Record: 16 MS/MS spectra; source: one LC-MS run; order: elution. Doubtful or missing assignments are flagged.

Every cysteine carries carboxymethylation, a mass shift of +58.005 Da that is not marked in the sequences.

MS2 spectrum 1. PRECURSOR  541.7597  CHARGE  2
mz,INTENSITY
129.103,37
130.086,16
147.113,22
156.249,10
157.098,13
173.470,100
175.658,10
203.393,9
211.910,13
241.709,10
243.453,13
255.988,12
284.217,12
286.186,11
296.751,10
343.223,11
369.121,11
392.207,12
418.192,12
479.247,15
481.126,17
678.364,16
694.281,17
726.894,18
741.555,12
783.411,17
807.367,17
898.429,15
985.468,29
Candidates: unknown

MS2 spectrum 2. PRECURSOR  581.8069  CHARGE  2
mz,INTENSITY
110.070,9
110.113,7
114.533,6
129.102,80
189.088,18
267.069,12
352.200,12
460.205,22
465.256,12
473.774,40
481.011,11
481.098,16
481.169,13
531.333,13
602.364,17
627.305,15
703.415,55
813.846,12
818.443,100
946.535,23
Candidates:
- SEKDTAAVVSR - 0.99
Annotated peaks:
y8: 818.443
y7: 703.415
y9(2+): 473.774
y9: 946.535
b4: 460.205
a2: 189.088
y6: 602.364
y5: 531.333
y9-NH3(2+): 465.256

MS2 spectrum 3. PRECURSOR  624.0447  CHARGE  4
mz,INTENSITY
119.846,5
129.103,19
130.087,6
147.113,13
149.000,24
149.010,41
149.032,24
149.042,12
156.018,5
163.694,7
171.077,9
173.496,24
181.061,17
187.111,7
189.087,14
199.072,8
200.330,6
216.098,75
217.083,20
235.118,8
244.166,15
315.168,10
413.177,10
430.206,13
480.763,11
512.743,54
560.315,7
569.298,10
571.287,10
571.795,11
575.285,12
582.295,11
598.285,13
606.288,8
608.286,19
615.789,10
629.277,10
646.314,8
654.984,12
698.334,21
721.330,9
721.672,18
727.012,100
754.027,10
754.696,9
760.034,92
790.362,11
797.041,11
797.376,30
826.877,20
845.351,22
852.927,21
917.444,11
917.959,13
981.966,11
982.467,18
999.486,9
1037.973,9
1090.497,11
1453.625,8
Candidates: unidentified

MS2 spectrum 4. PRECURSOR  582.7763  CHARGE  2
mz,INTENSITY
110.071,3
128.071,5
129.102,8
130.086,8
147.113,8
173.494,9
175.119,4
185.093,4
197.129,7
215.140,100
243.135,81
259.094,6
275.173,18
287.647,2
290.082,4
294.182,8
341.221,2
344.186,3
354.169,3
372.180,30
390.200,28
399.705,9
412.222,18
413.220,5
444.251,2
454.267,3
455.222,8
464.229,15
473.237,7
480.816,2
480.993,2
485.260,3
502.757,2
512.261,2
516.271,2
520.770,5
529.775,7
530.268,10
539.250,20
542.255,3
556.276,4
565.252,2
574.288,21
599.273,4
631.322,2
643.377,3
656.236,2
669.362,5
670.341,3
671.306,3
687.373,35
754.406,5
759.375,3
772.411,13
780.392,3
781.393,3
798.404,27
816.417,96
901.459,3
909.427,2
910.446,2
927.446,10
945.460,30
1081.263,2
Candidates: no reliable match

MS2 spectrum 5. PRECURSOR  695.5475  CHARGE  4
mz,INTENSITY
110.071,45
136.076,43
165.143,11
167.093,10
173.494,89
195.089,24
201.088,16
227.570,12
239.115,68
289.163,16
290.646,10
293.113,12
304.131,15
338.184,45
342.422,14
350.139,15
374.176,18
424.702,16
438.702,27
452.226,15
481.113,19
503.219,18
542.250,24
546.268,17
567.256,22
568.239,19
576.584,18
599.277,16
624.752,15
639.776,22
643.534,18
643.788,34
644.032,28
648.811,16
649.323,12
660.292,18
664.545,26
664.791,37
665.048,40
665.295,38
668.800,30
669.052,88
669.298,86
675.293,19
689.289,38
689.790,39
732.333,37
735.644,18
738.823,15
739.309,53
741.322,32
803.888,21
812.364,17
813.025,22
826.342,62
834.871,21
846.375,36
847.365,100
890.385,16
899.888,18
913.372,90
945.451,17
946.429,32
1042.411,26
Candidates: none found

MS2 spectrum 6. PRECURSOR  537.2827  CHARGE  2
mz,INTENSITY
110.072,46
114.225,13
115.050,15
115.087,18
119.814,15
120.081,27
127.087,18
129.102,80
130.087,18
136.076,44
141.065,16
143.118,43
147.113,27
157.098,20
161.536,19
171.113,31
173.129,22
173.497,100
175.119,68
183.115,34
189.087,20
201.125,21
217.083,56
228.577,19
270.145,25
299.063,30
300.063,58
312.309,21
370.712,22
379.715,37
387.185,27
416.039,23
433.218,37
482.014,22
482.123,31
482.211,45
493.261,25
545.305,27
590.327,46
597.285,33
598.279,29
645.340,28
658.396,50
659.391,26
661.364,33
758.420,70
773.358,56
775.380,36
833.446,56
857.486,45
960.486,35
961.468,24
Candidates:
- SEAQLQEIR - 0.70
- something unlisted - 0.30
Annotated peaks:
y1: 175.119
b2: 217.083
y5: 658.396
y7: 857.486
y4: 545.305
a2: 189.087

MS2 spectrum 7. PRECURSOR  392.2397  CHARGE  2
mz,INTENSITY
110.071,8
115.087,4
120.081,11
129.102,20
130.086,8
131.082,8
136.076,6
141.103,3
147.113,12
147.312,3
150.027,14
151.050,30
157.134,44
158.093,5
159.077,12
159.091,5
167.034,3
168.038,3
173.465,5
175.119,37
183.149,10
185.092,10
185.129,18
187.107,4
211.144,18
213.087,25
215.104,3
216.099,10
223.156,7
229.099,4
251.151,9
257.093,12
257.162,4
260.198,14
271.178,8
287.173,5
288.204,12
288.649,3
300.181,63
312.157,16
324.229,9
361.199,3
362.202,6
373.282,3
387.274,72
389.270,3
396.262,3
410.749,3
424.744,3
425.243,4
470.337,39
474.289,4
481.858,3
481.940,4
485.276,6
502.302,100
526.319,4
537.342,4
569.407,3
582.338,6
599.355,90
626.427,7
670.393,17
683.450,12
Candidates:
- IAPDVLR - 0.95
Annotated peaks:
y4: 502.302
y5: 599.355
y3: 387.274
y5(2+): 300.181
a2: 157.134
y1: 175.119
internal-PD: 213.087
b2: 185.129
y6: 670.393
internal-PDV: 312.157
y2: 288.204
internal-PD-CO: 185.092
y2-NH3: 271.178
y4-NH3: 485.276
y1-NH3: 158.093
internal-DV-CO: 187.107
internal-PDVL: 425.243
internal-DV: 215.104
Probable second peptide in the scan: TGGVPLIK (2+, m/z 392.75): y1 147.113, b2 159.077, b3 216.099, y2 260.198, y3 373.282, y4 470.337, y5 569.407, y6 626.427, y7 683.450

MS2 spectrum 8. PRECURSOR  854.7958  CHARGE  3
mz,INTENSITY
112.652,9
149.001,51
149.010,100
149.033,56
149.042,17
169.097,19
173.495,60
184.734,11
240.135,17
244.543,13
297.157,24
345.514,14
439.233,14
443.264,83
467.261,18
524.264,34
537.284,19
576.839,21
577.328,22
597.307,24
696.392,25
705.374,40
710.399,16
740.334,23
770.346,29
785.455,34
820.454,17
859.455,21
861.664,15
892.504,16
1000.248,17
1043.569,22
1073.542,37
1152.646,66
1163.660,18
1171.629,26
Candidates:
- AQHLSPAPGLAQPAAPAQASAAIPAAGK - 0.90
Annotated peaks:
y5: 443.264
y13: 1152.646
b7: 705.374
y9: 785.455
b12: 1171.629
y16(2+): 696.392
internal-AQP: 297.157
b11: 1043.569
b9: 859.455
b5: 537.284
internal-PAA: 240.135

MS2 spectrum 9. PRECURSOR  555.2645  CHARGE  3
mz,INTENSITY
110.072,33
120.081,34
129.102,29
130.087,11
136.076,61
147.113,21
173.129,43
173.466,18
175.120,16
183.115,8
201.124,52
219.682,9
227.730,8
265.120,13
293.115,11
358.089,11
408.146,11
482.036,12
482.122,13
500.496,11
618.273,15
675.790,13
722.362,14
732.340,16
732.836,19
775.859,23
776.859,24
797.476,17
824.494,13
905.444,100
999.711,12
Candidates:
- LSLCFHPPGYSEQK - 0.90
Annotated peaks:
y8: 905.444
Imm-Y: 136.076
b2: 201.124
a2: 173.129
Imm-F: 120.081
Imm-H: 110.072
y1-H2O: 129.102
y13(2+): 775.859
y1: 147.113
y12(2+) M+1: 732.836
y12(2+): 732.340
y11(2+): 675.790
y1-NH3: 130.087
b2-H2O: 183.115

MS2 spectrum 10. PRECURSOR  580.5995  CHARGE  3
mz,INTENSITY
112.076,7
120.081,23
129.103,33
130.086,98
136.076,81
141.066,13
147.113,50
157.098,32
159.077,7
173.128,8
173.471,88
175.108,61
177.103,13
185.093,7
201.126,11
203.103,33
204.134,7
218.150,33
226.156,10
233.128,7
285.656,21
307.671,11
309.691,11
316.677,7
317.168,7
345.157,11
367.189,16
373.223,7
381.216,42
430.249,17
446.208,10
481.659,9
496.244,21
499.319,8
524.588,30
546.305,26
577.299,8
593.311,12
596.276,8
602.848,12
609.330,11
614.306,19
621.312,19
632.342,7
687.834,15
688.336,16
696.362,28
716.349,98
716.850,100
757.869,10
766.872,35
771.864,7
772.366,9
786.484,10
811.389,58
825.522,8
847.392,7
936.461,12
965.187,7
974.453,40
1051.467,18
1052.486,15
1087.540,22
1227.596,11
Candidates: no reliable match

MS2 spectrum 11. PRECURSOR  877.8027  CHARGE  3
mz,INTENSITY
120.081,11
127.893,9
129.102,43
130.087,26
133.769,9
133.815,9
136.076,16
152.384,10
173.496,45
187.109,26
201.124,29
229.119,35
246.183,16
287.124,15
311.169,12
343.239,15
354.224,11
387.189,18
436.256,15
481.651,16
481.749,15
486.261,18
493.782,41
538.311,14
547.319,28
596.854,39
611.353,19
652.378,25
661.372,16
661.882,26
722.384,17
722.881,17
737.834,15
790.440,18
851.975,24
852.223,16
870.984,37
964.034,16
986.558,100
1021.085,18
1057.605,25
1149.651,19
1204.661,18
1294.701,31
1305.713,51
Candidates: no peptide assigned

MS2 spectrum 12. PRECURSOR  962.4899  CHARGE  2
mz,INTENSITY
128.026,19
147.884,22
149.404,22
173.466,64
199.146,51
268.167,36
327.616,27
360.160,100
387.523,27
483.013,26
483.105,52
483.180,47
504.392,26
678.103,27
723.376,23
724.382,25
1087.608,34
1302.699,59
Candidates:
- VVCVYGGTGISEQIAELK - 0.60
- something unlisted - 0.40
Annotated peaks:
b3: 360.160
y13: 1302.699
b2: 199.146
y10: 1087.608
y14-H2O(2+): 724.382

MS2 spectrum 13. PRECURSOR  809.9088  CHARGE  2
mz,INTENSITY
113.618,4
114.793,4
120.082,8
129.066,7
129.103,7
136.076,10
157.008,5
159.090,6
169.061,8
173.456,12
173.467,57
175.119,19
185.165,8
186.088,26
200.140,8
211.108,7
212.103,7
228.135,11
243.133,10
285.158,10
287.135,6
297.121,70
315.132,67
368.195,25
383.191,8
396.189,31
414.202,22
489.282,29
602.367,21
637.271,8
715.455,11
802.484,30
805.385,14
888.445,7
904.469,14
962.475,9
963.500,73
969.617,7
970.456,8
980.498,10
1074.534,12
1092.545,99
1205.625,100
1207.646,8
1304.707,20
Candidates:
- EGQVLECSLINSIR - 0.99
Annotated peaks:
y10: 1205.625
y9: 1092.545
y8: 963.500
b3-H2O: 297.121
b3: 315.132
b4-H2O: 396.189
y7: 802.484
y4: 489.282
internal-GQ: 186.088
b4: 414.202
y5: 602.367
y11: 1304.707
y1: 175.119
y9-H2O: 1074.534
y6: 715.455
internal-QV: 228.135
internal-GQV: 285.158
b2-H2O: 169.061
internal-QV-CO: 200.140
a3: 287.135

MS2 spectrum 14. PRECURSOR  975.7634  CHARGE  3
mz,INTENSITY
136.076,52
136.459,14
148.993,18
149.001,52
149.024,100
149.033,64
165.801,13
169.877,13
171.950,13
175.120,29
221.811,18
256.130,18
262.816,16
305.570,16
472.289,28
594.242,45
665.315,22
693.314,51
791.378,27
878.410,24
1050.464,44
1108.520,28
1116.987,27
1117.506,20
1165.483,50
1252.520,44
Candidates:
- YSDVEVPASVTGYSFASDGDSGTCSPLR - 0.90
Annotated peaks:
Imm-Y: 136.076
b6: 693.314
y11: 1165.483
b5: 594.242
y12: 1252.520
y10: 1050.464
y1: 175.120
y4: 472.289
y22(2+): 1116.987
y7: 791.378
y8: 878.410
a6: 665.315
internal-PAS: 256.130

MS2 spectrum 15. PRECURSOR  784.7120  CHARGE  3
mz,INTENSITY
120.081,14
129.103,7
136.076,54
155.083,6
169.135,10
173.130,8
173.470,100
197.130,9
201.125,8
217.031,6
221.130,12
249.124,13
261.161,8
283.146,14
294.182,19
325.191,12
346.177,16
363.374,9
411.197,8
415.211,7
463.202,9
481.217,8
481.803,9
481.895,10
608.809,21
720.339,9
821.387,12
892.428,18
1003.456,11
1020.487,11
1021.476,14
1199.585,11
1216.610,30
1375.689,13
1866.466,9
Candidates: none found

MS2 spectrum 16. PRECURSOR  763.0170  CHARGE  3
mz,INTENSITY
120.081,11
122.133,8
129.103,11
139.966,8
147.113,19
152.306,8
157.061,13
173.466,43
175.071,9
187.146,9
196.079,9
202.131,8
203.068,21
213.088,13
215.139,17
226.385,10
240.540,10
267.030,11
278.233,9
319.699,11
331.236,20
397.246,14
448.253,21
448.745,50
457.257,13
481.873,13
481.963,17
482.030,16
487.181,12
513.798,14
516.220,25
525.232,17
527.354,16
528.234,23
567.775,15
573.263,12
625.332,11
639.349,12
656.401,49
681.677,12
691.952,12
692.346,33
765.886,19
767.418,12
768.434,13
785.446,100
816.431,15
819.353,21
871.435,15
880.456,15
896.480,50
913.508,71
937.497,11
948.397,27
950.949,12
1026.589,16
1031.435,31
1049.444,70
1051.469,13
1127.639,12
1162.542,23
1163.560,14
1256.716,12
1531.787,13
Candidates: no reliable match

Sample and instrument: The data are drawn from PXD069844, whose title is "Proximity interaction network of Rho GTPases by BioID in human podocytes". Organism of origin: Homo sapiens. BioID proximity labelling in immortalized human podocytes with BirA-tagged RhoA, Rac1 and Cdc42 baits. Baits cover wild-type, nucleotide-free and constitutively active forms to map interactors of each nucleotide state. Doxycycline-induced BirA-Rho GTPase, 50 uM biotin 16 h, RIPA lysis, streptavidin pulldown, gel stacking band, trypsin digestion, nanoLC 3 h gradient, Orbitrap Fusion HCD, Mascot search. Sample details: material: immortalized podocytes, streptavidin pulldown; treatment: BioID bait Rac1; genotype: wild type. The digestion used trypsin. MS/MS acquired on Orbitrap Fusion.